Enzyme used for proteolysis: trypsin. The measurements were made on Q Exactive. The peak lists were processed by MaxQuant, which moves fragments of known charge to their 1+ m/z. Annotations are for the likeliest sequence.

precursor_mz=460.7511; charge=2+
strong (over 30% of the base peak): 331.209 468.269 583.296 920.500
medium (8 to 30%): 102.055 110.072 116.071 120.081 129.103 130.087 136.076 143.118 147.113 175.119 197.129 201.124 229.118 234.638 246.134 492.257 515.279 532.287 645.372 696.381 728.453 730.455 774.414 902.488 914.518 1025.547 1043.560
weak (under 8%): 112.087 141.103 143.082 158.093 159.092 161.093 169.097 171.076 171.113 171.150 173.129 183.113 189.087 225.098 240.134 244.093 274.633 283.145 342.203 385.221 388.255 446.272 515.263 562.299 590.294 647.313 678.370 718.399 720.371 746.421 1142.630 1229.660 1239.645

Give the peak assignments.
175.119 [y1] | 331.209 [y3] | 468.269 [y4] | 234.638 [y4^2] | 583.296 [y5] | 696.381 [y6] | 590.294 [b5] | 647.313 [b6] | 158.093 [y1-17] | 283.145 [y5-18^2] | 678.370 [y6-18] | 197.129 [a2] | 562.299 [a5] | 920.500 [precursor] | 342.203 [LLD internal] | 110.072 [imm H] | 112.087 [imm R-17]

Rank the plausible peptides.
[-17.0265]-QLLDHGVR (confidence 0.99)

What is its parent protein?
Variant-surface-glycoprotein phospholipase C (P09194), residues 87 to 94.